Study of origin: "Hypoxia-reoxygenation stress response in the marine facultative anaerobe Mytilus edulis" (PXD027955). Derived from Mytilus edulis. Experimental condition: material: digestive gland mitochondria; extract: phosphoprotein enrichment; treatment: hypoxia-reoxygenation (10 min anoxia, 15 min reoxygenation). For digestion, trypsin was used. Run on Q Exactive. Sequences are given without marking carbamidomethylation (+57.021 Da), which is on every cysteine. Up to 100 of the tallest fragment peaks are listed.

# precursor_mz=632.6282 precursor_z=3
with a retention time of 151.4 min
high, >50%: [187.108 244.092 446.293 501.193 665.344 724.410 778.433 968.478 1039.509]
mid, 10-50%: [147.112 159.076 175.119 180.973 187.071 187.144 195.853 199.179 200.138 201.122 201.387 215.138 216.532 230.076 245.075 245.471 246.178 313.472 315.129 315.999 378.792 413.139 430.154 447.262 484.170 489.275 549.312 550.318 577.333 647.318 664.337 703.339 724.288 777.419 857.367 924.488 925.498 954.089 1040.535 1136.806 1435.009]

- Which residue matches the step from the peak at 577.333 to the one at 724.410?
  The match is phenylalanine (F): gap 147.077, residue mass 147.068.

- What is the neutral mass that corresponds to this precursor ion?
  Multiplying (m/z − 1.00728) by 3 gives a neutral mass of 1894.863 Da.

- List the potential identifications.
  DADQADQIADEFMSLVK, 0.99

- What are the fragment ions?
  147.112 (y1), 159.076 (a2), 187.071 (b2), 215.138 (y4-NH3++), 246.178 (y2), 315.129 (internal-ADQ), 430.154 (b4), 446.293 (y4), 484.170 (b5-NH3), 501.193 (b5), 577.333 (y5), 724.410 (y6), 857.367 (b8), 968.478 (y8), 1039.509 (y9)
Apparently also in the isolation window: DVEGQDVLLFIDNIFR (3+), giving 175.119 (y1), 549.312 (y4), 664.337 (y5), 777.419 (y6), 924.488 (y7)